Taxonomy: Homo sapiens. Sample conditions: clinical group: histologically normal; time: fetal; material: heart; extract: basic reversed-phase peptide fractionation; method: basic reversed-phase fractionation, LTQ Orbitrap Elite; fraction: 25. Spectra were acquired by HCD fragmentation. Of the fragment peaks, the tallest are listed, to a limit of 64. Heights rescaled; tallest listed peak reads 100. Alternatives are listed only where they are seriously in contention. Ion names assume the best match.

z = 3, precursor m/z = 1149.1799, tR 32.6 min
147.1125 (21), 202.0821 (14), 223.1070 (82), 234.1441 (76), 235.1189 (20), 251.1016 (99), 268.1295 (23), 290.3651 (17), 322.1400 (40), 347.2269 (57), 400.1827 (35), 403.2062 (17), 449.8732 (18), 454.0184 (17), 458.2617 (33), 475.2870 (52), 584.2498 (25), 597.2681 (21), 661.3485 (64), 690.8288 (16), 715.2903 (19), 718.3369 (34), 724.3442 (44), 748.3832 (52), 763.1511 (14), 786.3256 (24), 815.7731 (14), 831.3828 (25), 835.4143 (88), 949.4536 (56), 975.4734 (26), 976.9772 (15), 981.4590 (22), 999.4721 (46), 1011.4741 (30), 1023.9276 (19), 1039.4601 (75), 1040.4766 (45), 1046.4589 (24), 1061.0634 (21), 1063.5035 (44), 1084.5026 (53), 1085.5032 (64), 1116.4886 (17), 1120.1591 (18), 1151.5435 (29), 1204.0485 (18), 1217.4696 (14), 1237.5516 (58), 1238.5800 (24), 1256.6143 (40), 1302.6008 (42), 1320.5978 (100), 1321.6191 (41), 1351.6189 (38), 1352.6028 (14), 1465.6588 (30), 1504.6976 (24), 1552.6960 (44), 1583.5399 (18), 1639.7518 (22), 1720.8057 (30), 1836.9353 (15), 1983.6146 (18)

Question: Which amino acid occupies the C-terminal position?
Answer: Lysine, written K.

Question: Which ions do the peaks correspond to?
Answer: 147.1125 (y1); 234.1441 (y2); 347.2269 (y3); 475.2870 (y4); 661.3485 (y6); 748.3832 (y7); 835.4143 (y8); 949.4536 (y9); 1063.5035 (y10); 1237.5516 (y12); 1351.6189 (y13); 1465.6588 (y14); 1552.6960 (y15); 1204.0485 (y24++); 1120.1591 (y33+++); 251.1016 (b2); 322.1400 (b3); 724.3442 (b7); 1039.4601 (b10); 1320.5978 (b13); 1504.6976 (b15); 458.2617 (y4-NH3); 1046.4589 (y10-NH3); 1352.6028 (y27-H2O++); 975.4734 (b10-CH4SO); 1302.6008 (b13-H2O); 223.1070 (a2); 1011.4741 (a10); 202.0821 (int. NS); 235.1189 (int. PH); 400.1827 (int. PSTN); 403.2062 (int. PAPH); 597.2681 (int. PM[+15.9949]APPS)

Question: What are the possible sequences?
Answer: SYAPAPHPM[+15.9949]APPSPSTNSSSNNSSNNSSGEQLSK - 0.99